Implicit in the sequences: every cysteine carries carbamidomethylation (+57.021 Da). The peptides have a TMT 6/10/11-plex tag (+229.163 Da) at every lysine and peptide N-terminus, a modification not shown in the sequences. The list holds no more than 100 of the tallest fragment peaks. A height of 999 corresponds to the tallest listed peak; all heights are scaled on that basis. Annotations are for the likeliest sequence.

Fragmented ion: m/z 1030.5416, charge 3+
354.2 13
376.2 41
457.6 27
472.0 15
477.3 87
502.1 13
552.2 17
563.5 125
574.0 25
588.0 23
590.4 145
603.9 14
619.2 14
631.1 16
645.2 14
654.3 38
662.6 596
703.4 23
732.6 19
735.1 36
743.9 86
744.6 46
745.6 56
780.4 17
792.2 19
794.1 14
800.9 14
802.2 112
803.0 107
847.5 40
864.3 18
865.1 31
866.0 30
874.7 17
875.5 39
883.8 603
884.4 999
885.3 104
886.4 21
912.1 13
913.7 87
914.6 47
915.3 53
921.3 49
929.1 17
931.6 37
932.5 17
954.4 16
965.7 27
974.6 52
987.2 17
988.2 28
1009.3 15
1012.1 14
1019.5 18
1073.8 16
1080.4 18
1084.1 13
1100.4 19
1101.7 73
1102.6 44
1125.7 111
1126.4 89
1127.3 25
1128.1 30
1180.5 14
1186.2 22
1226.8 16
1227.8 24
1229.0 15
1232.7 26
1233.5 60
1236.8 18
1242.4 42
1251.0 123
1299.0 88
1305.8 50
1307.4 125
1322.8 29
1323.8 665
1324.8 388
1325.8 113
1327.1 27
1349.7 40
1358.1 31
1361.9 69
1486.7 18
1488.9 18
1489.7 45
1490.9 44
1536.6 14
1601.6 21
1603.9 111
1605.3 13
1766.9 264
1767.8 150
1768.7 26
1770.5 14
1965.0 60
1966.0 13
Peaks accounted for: y1 (376.2), y2 (477.3), y3 (590.4), y6 (913.7), y6++ (457.6), y8 (1125.7), y8++ (563.5), y10 (1323.8), y10++ (662.6), y11++ (743.9), y13++ (865.1), b7 (931.6), b9 (1101.7), b10 (1232.7), b11 (1361.9), b12 (1489.7), b12++ (745.6), b13 (1603.9), b14 (1766.9), b14++ (883.8), b16 (1965.0), b21++ (1251.0), b22++ (1307.4), y10-H2O (1305.8), b6 or b13++ (802.2), y6 isotope (914.6), b7 isotope (932.5), b9 isotope (1102.6), y10 isotope (1324.8), b12 isotope (1490.9), b14 isotope (1767.8), b16 isotope (1966.0)
ID: ELDSGAEGLMEQNYPTPDPLLLTK, 99%
Mods: only the fixed ones
Calculated monoisotopic mass: 3088.6044 Da
Bond coverage: 12 of 23
Protein: FHF complex subunit HOOK-interacting protein 1A (FHIP1A, Q05DH4)
Species: Homo sapiens
Neutral mass: 3088.603 Da

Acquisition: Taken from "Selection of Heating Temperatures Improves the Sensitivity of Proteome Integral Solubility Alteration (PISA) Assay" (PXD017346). Biological source: Homo sapiens. Experimental condition: material: cell line lysate. The protease used was trypsin. Spectra from Orbitrap Fusion, fragmentation method CID. Fragment tolerance: 0.5 m/z.